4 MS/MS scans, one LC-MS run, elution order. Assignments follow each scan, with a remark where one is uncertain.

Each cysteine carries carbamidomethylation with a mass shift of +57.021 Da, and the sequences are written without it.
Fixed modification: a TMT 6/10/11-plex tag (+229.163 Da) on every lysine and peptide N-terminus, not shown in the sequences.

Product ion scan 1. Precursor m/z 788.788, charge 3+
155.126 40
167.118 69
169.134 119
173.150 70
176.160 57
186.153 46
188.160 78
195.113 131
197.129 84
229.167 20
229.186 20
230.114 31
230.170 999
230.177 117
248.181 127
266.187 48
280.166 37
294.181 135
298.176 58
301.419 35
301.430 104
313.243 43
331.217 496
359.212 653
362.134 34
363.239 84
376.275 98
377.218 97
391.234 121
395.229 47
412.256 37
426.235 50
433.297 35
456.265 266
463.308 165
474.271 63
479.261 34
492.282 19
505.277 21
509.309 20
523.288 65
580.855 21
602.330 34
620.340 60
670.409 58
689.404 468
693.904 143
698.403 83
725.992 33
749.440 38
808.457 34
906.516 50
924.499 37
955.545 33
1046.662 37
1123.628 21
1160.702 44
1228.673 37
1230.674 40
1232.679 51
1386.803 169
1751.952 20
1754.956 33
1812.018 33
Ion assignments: nothing assigned
Sequence: no reliable match

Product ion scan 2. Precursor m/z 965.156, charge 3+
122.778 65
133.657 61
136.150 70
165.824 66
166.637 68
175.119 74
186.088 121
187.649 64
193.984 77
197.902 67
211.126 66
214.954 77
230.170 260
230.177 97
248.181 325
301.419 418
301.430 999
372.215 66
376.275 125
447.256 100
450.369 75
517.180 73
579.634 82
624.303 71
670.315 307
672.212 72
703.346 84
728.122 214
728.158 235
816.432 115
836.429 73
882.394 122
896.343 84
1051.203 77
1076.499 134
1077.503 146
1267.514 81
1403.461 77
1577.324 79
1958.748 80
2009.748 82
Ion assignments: nothing assigned
Sequence: unknown

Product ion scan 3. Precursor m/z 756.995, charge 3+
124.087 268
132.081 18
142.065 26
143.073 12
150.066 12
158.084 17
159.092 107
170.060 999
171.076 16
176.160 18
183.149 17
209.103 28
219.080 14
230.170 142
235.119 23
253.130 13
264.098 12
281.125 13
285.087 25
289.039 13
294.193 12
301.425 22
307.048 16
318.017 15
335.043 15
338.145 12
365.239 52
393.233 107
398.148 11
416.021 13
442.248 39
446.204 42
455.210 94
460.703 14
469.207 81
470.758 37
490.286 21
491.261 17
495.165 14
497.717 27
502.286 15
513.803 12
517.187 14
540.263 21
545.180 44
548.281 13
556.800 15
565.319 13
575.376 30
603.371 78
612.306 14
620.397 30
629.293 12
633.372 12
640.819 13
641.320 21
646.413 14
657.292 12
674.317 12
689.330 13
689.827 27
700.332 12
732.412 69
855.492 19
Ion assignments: nothing assigned
Sequence: no peptide assigned

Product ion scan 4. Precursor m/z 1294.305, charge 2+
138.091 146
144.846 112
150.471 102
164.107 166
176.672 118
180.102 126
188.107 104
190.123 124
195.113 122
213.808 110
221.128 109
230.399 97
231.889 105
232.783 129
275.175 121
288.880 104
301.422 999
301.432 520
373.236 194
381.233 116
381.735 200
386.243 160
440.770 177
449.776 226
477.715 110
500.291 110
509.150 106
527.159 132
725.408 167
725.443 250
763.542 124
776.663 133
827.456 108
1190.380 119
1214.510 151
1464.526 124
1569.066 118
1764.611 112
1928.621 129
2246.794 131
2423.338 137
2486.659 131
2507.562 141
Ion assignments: nothing assigned
Sequence: unassigned

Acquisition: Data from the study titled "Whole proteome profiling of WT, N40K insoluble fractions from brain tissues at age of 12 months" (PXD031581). Taxonomy: Mus musculus. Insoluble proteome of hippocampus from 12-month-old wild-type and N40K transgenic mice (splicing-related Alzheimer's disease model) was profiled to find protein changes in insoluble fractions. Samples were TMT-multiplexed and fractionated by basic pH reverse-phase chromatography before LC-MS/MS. Enzymatic digestion was performed using trypsin. Instrument = Q Exactive HF; fragmentation = HCD.